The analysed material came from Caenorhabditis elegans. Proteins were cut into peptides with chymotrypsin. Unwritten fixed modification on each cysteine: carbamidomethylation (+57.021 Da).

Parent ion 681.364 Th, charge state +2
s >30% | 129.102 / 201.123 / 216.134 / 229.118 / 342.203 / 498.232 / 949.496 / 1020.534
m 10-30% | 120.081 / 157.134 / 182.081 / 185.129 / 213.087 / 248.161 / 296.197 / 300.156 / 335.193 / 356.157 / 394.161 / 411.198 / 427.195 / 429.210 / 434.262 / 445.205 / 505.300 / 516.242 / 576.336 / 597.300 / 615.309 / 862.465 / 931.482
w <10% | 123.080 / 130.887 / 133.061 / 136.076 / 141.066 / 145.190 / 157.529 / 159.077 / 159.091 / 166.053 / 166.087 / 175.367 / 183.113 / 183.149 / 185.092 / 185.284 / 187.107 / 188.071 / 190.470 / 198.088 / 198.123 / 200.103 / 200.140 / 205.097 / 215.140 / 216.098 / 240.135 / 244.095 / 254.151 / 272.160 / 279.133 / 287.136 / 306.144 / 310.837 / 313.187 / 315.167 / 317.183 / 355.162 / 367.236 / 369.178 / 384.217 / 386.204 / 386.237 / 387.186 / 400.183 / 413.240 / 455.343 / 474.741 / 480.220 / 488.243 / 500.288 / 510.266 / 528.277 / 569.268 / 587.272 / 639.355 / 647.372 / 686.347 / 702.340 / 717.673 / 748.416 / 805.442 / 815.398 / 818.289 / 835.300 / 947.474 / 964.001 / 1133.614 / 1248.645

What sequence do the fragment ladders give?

Precursor m/z 681.364, charge 2+, neutral mass 1360.713 Da.

y ions, from the C-terminus, starting at water plus a proton (19.018):
y2 248.161: +229.143 = a gap (could be K + T, in either order)
y3 335.193: +87.032 = S
y4 434.262: +99.069 = V
y5 505.300: +71.038 = A
y6 576.336: +71.036 = A
y7 647.372: +71.036 = A
y8 748.416: +101.044 = T
y9 805.442: +57.026 = G
y10 862.465: +57.023 = G
y11 949.496: +87.031 = S
y12 1020.534: +71.038 = A
y13 1133.614: +113.080 = L/I
y14 1248.645: +115.031 = D
From: last y ion; to: whole peptide (MH+); difference: 113.08 = L/I

b ladder as read from the N-terminus, with a proton (1.007) as the base:
b2 229.118: +228.111 = a gap (could be D + L/I, or E + V, or M + P, in either order)
b3 342.203: +113.085 = L/I
b4 413.240: +71.037 = A

What the steps support is LDLASGGTAAAVS(229.143 Da); they leave the rest open. Any L could be I.

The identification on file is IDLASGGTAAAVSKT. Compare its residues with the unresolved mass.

229.143 Da is KT, whose residues add up to 229.143.
Peptide mass: 1360.720 Da (calculated).

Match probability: 99%
Peak labels:
229.12	b2
949.50	y11
342.20	b3
1020.53	y12
201.12	a2
862.47	y10
335.19	y3
505.30	y5
248.16	y2
300.16	int(DLA)
434.26	y4
931.48	y11-H2O
576.34	y6
1248.65	y14
272.16	int(LAS)
387.19	int(DLAS)
317.18	y3-H2O
315.17	int(TAAA)
1133.61	y13
216.10	int(ASG)
748.42	y8
198.09	int(ASG-H2O)
313.19	int(AAAV)
413.24	b4
647.37	y7
386.24	int(AVSK)
805.44	y9
254.15	int(LAS-H2O)
287.14	int(GGTA)